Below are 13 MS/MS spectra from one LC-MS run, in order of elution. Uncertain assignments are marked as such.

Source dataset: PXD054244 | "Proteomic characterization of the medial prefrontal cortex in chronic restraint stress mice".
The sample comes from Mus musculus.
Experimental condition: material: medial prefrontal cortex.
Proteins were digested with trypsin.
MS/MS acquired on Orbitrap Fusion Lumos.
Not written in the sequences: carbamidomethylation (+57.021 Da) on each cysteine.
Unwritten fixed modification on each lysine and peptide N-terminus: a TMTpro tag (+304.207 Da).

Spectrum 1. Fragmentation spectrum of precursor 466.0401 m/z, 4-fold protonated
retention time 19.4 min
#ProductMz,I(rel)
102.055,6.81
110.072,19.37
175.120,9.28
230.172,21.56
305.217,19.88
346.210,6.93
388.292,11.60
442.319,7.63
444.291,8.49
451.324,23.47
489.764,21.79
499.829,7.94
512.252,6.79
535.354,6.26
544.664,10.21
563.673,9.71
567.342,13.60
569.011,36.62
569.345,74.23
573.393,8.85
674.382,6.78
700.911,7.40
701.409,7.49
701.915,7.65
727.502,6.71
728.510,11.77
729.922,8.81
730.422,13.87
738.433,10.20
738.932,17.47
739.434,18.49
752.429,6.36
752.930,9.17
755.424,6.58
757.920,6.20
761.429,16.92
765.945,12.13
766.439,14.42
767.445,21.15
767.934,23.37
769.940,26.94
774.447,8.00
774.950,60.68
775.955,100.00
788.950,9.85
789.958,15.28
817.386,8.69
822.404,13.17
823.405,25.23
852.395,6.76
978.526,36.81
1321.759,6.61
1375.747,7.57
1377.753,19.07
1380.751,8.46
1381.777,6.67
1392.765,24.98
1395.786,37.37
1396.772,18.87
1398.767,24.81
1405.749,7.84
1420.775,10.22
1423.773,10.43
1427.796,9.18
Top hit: RTETADKK, probability 90%
PTMs: only the fixed ones | Elemental formula: C62[13C]21H144N16[15N]6O24 | Monoisotopic mass: 1860.1250 Da | Backbone bonds with an ion: 6 of 7 | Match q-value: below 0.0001 | Taxon: Mus musculus
Labelled peaks: 451.324 (y1); 442.319 (y2(2+)); 499.829 (y3(2+)); 535.354 (y4(2+)); 700.911 (y7(2+)); 346.210 (b3(2+)); 978.526 (b6); 489.764 (b6(2+)); 674.382 (b3-NH3); 774.447 (b4-H2O); 102.055 (Imm-E); 305.217 (cleaved tag); 701.409 (y7(2+) 13C); 701.915 (y7(2+) 13C2)

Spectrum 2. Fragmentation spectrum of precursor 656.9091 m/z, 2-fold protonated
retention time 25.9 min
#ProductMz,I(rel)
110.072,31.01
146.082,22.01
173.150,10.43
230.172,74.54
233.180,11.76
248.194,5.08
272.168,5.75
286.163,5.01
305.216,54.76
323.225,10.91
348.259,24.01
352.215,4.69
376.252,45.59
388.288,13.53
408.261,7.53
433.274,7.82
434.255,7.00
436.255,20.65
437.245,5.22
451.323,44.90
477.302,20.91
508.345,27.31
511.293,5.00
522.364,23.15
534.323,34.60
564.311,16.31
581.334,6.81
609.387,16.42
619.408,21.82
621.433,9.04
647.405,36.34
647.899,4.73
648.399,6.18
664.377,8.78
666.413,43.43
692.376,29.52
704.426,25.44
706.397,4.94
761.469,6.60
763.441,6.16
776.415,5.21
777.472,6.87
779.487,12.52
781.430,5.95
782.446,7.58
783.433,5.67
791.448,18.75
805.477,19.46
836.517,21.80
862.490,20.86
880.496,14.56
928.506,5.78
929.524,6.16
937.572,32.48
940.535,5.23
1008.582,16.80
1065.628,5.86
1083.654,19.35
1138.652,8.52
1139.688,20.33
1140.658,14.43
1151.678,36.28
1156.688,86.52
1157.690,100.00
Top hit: ATGLGTGK, probability 99%
PTMs: only the fixed ones | Elemental formula: C45[13C]14H103N11[15N]4O17 | Monoisotopic mass: 1311.8007 Da | Backbone bonds with an ion: 7 of 7 | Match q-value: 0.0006 | Taxon: Mus musculus
Labelled peaks: 451.323 (y1); 508.345 (y2); 609.387 (y3); 666.413 (y4); 779.487 (y5); 836.517 (y6); 937.572 (y7); 376.252 (b1); 477.302 (b2); 534.323 (b3); 647.405 (b4); 704.426 (b5); 805.477 (b6); 862.490 (b7); 348.259 (a1); 619.408 (a4); 647.899 (parent-H2O(2+)); 648.399 (parent-NH3(2+)); 305.216 (cleaved tag)

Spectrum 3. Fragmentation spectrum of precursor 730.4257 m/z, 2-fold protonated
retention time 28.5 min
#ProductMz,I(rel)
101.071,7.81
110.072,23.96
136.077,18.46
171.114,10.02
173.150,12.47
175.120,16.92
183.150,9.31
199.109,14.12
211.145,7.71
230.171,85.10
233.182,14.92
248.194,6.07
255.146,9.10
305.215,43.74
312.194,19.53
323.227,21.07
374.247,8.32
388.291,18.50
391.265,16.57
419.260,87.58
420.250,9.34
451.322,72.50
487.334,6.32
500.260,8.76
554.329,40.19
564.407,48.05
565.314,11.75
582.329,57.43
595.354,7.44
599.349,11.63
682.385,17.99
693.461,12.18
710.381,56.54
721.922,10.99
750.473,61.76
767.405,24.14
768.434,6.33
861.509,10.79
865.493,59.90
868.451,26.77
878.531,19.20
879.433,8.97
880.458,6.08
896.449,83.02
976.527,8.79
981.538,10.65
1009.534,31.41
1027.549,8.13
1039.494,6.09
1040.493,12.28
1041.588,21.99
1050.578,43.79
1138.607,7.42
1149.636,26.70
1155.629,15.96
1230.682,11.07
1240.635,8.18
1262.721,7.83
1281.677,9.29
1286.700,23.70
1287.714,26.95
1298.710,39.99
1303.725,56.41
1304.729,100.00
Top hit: NYQGELK, probability 99%
PTMs: only the fixed ones | Elemental formula: C53[13C]14H108N12[15N]4O19 | Monoisotopic mass: 1458.8328 Da | Backbone bonds with an ion: 6 of 6 | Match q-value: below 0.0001 | Taxon: Mus musculus
Labelled peaks: 451.322 (y1); 564.407 (y2); 750.473 (y4); 878.531 (y5); 1041.588 (y6); 419.260 (b1); 582.329 (b2); 710.381 (b3); 767.405 (b4); 896.449 (b5); 1009.534 (b6); 861.509 (y5-NH3); 391.265 (a1); 554.329 (a2); 682.385 (a3); 868.451 (a5); 981.538 (a6); 101.071 (Imm-Q); 136.077 (Imm-Y); 305.215 (cleaved tag)

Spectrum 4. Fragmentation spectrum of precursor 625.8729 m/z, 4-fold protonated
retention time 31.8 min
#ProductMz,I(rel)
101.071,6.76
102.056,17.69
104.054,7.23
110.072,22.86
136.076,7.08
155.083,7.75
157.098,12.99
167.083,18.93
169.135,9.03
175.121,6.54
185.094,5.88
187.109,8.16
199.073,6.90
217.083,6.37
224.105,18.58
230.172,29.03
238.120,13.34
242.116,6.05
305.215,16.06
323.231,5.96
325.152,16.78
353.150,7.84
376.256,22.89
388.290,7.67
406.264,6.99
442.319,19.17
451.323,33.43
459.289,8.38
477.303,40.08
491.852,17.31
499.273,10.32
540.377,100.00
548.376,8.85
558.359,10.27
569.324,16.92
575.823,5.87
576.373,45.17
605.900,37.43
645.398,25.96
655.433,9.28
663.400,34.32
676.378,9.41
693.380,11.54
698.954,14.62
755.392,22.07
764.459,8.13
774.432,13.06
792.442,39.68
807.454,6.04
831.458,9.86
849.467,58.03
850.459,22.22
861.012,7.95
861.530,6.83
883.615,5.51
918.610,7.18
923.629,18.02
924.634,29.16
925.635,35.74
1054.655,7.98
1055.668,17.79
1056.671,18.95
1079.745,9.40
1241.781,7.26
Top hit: ATVSEGPSASVMPVKK, probability 99%
PTMs: only the fixed ones | Elemental formula: C92[13C]21H193N21[15N]6O32S | Monoisotopic mass: 2499.4552 Da | Backbone bonds with an ion: 13 of 15 | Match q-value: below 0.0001 | Taxon: Mus musculus
Labelled peaks: 451.323 (y1); 883.615 (y2); 442.319 (y2(2+)); 491.852 (y3(2+)); 1079.745 (y4); 540.377 (y4(2+)); 605.900 (y5(2+)); 655.433 (y6(2+)); 698.954 (y7(2+)); 376.256 (b1); 477.303 (b2); 576.373 (b3); 663.400 (b4); 792.442 (b5); 849.467 (b6); 459.289 (b2-H2O); 558.359 (b3-H2O); 645.398 (b4-H2O); 774.432 (b5-H2O); 831.458 (b6-H2O); 548.376 (a3); 155.083 (internal-GP); 157.098 (internal-PS-CO); 167.083 (internal-PS-H2O); 185.094 (internal-PS); 187.109 (internal-VS); 199.073 (internal-SE-H2O); 217.083 (internal-SE); 224.105 (internal-GPS-H2O); 242.116 (internal-GPS); 102.056 (Imm-E); 104.054 (Imm-M); 305.215 (cleaved tag)

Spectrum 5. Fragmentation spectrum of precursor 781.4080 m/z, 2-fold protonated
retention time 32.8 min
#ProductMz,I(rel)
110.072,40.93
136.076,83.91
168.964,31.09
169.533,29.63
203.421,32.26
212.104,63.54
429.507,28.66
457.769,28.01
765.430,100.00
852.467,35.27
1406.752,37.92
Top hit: M(+15.99)EESEGQK, probability 90%
PTMs: oxidation on M1 | Elemental formula: C52[13C]14H110N12[15N]4O24S | Monoisotopic mass: 1560.7951 Da | Backbone bonds with an ion: 2 of 7 | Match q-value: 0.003
Labelled peaks: 765.430 (y4); 852.467 (y5)

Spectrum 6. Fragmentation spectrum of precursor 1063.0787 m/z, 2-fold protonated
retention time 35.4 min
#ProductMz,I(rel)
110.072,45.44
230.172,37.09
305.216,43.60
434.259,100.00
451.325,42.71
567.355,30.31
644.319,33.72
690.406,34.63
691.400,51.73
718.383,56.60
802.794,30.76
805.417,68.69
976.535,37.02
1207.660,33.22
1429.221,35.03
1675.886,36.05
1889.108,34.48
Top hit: EFHSIGVQVEEDK, probability 90%
PTMs: only the fixed ones | Elemental formula: C82[13C]14H151N19[15N]4O30 | Monoisotopic mass: 2124.1348 Da | Backbone bonds with an ion: 5 of 12 | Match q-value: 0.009 | Taxon: Mus musculus
Labelled peaks: 451.325 (y1); 1207.660 (y8); 434.259 (b1); 718.383 (b3); 805.417 (b4); 110.072 (Imm-H); 305.216 (cleaved tag)

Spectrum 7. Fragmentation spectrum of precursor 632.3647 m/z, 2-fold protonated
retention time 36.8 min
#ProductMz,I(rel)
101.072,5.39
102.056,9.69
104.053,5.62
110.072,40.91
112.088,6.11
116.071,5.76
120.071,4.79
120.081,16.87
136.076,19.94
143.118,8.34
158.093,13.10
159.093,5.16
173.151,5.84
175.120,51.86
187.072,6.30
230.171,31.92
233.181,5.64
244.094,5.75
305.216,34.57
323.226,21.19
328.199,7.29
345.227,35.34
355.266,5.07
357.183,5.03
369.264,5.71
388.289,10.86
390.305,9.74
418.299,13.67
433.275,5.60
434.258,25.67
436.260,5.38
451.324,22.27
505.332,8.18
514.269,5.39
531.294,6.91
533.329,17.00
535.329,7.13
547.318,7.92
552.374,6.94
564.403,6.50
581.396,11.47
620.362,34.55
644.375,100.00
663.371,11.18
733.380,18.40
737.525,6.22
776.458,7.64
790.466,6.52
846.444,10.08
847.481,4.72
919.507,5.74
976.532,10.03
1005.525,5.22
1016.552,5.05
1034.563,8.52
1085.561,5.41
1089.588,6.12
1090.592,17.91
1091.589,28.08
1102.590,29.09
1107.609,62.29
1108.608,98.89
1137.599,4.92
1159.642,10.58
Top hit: LSDIGEGIR, probability 90%
PTMs: only the fixed ones | Elemental formula: C48[13C]7H95N13[15N]2O18 | Monoisotopic mass: 1262.7155 Da | Backbone bonds with an ion: 8 of 8 | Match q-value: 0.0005 | Taxon: Mus musculus
Labelled peaks: 175.120 (y1); 345.227 (y3); 531.294 (y5); 644.375 (y6); 846.444 (y8); 418.299 (b1); 505.332 (b2); 620.362 (b3); 790.466 (b5); 919.507 (b6); 976.532 (b7); 158.093 (y1-NH3); 328.199 (y3-NH3); 514.269 (y5-NH3); 390.305 (a1); 244.094 (internal-GEG); 102.056 (Imm-E); 112.088 (Imm-R-NH3); 305.216 (cleaved tag)

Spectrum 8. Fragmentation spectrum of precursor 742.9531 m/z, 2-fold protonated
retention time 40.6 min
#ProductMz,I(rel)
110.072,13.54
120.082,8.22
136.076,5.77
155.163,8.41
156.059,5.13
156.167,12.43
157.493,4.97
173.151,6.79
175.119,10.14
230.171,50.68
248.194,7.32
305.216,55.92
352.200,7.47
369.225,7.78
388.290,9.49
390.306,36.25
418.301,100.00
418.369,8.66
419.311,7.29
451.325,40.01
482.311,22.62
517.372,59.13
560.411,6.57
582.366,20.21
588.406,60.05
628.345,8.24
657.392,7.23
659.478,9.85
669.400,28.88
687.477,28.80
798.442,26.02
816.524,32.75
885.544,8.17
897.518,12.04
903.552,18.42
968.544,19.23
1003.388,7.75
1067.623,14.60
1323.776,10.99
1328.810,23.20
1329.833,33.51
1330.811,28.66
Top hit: LVAVESMK, probability 90%
PTMs: only the fixed ones | Elemental formula: C54[13C]14H119N11[15N]4O18S | Monoisotopic mass: 1483.8929 Da | Backbone bonds with an ion: 7 of 7 | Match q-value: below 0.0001 | Taxon: Mus musculus
Labelled peaks: 451.325 (y1); 582.366 (y2); 669.400 (y3); 798.442 (y4); 897.518 (y5); 968.544 (y6); 1067.623 (y7); 418.301 (b1); 517.372 (b2); 588.406 (b3); 687.477 (b4); 816.524 (b5); 903.552 (b6); 885.544 (b6-H2O); 390.306 (a1); 560.411 (a3); 305.216 (cleaved tag)

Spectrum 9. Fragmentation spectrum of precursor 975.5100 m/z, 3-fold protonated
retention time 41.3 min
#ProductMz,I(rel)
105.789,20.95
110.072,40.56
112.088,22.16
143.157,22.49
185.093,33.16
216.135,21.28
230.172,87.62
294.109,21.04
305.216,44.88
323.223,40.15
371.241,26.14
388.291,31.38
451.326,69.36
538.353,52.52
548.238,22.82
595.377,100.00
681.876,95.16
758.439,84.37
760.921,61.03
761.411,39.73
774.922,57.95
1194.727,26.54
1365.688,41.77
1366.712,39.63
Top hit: KYCSGTGWPSFSEAYGSK, probability 90%
PTMs: only the fixed ones | Elemental formula: C114[13C]21H201N25[15N]6O38S | Monoisotopic mass: 2923.4996 Da | Backbone bonds with an ion: 6 of 17 | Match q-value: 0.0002 | Taxon: Mus musculus
Labelled peaks: 451.326 (y1); 538.353 (y2); 595.377 (y3); 758.439 (y4); 681.876 (b7(2+)); 774.922 (b8(2+)); 185.093 (internal-PS); 548.238 (internal-PSFSE); 305.216 (cleaved tag)

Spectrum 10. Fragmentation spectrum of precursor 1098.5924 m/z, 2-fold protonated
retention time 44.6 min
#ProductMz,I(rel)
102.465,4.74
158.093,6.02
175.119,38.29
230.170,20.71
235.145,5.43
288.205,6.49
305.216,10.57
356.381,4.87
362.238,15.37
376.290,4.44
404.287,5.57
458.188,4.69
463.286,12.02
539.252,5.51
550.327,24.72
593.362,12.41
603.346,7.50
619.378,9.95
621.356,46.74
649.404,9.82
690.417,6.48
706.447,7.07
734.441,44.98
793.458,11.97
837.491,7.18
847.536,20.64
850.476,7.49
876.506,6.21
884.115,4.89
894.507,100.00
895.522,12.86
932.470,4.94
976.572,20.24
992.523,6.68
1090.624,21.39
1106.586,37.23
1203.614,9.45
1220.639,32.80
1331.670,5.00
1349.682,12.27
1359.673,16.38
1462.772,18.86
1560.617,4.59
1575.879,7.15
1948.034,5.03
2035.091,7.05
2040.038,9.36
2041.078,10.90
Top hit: GTSALLENPDTGSVYVLR, probability 90%
PTMs: only the fixed ones | Elemental formula: C90[13C]7H159N23[15N]2O32 | Monoisotopic mass: 2195.1759 Da | Backbone bonds with an ion: 13 of 17 | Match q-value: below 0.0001 | Taxon: Mus musculus
Labelled peaks: 175.119 (y1); 288.205 (y2); 550.327 (y4); 649.404 (y5); 793.458 (y7); 894.507 (y8); 1106.586 (y10); 1220.639 (y11); 1349.682 (y12); 1462.772 (y13); 362.238 (b1); 463.286 (b2); 621.356 (b4); 734.441 (b5); 847.536 (b6); 976.572 (b7); 1090.624 (b8); 158.093 (y1-NH3); 876.506 (y8-H2O); 992.523 (y9-NH3); 1203.614 (y11-NH3); 1331.670 (y12-H2O); 603.346 (b4-H2O); 593.362 (a4); 706.447 (a5); 458.188 (internal-PDTGS); 305.216 (cleaved tag)

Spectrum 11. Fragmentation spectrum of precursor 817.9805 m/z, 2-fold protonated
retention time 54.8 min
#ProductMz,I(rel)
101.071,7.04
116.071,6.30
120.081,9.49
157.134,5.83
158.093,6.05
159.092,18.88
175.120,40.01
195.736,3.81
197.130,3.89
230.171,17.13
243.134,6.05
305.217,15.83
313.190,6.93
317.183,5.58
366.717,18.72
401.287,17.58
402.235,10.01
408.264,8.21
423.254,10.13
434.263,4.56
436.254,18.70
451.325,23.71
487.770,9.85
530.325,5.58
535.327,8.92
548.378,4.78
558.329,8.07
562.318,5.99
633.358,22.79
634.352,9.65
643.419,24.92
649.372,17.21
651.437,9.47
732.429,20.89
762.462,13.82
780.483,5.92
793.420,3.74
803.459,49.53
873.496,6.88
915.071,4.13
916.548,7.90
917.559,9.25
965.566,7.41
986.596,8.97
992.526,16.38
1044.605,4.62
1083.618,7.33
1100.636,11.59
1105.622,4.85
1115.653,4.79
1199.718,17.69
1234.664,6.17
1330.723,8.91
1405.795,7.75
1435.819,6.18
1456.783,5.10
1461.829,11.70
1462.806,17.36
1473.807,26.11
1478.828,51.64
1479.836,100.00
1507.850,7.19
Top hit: MVNLTELELIR, probability 99%
PTMs: only the fixed ones | Elemental formula: C66[13C]7H128N16[15N]2O21S | Monoisotopic mass: 1633.9398 Da | Backbone bonds with an ion: 8 of 10 | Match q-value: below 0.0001 | Taxon: Mus musculus
Labelled peaks: 175.120 (y1); 401.287 (y3); 530.325 (y4); 643.419 (y5); 873.496 (y7); 986.596 (y8); 1100.636 (y9); 1199.718 (y10); 436.254 (b1); 535.327 (b2); 649.372 (b3); 762.462 (b4); 992.526 (b6); 1105.622 (b7); 1234.664 (b8); 158.093 (y1-NH3); 1083.618 (y9-NH3); 1330.723 (b9-NH3); 408.264 (a1); 305.217 (cleaved tag)
Probably mixed in: EQAVAIQALWAGGAESLK (3+, m/z 817.47): 451.325 (y1); 562.318 (b2); 633.358 (b3); 651.437 (y3); 732.429 (b4); 780.483 (y4); 803.459 (b5); 916.548 (b6); 965.566 (y7); 1044.605 (b7)

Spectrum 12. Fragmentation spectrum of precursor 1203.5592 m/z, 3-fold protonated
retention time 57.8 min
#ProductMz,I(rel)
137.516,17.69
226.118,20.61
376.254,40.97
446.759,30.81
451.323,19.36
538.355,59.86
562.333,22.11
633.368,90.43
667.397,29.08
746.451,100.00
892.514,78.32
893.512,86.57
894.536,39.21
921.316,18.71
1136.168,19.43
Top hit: AWALFPPSDDYDDTDDDDPFNPQESK, probability 90%
PTMs: only the fixed ones | Elemental formula: C148[13C]14H228N32[15N]4O57 | Monoisotopic mass: 3607.6400 Da | Backbone bonds with an ion: 9 of 25 | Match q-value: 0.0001 | Taxon: Mus musculus
Labelled peaks: 451.323 (y1); 538.355 (y2); 667.397 (y3); 892.514 (y5); 446.759 (y5(2+)); 376.254 (b1); 562.333 (b2); 633.368 (b3); 746.451 (b4); 893.512 (b5); 226.118 (internal-PQ)

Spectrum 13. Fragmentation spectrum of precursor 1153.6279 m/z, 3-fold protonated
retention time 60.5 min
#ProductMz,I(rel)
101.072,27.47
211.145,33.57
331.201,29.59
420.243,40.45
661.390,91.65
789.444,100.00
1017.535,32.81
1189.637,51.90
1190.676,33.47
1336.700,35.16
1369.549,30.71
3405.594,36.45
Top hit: DLQQLDDTTQLPLLSHFAETVEGLTTIR, probability 60%
Labelled peaks: 1189.637 (y11); 1336.700 (y12); 420.243 (b1); 661.390 (b3); 789.444 (b4); 1017.535 (b6); 211.145 (internal-LP); 101.072 (Imm-Q)